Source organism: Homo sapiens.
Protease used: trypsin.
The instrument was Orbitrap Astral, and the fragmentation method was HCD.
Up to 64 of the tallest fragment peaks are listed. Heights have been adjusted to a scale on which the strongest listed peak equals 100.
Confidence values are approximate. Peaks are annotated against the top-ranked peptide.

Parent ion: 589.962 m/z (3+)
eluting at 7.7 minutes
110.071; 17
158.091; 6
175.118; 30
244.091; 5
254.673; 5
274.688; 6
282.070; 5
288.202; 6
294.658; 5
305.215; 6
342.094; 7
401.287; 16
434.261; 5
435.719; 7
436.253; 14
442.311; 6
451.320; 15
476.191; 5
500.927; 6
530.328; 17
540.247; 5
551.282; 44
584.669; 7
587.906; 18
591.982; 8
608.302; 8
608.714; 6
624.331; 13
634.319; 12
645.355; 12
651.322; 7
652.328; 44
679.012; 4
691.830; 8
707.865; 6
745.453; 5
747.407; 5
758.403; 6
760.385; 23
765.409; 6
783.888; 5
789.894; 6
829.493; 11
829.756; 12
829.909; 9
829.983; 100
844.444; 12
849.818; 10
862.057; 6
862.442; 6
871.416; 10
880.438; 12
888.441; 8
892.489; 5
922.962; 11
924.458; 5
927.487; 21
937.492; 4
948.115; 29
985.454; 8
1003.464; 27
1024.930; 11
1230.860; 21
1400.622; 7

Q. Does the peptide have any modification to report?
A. Reportable modification: yes; a TMTpro tag on the N-terminus.

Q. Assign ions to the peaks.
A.
mz,ion
175.12,y1
288.20,y2
401.29,y3
530.33,y4
645.36,y5
760.39,y6
888.44,y7
1003.46,y8
436.25,b1
551.28,b2
652.33,b3
765.41,b4
880.44,b5
158.09,y1-NH3
871.42,y7-NH3
435.72,y7-H2O++
985.45,y8-H2O
634.32,b3-H2O
747.41,b4-H2O
624.33,a3
244.09,internal-DQ
305.22,cleaved tag

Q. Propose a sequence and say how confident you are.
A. {"(+304.21)-MDTIDQDDELIR": "confident"}

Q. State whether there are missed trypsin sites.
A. Count: 0.